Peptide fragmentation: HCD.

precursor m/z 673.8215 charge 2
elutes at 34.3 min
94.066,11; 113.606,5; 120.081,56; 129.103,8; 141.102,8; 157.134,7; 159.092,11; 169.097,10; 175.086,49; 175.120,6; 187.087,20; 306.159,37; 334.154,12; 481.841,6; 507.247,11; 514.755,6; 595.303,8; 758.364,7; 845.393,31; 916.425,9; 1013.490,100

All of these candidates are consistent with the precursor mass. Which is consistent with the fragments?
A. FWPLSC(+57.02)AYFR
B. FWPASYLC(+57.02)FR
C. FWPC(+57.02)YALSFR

B fits best.

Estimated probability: 0.99
Marked peaks:
m/z 120.081: imm(F)
m/z 141.102: internal-PA-CO
m/z 159.092: imm(W)
m/z 169.097: internal-PA
m/z 175.120: y1
m/z 306.159: a2
m/z 334.154: b2
m/z 507.247: y8^2
m/z 595.303: y4
m/z 758.364: y5
m/z 845.393: y6
m/z 916.425: y7
m/z 1013.490: y8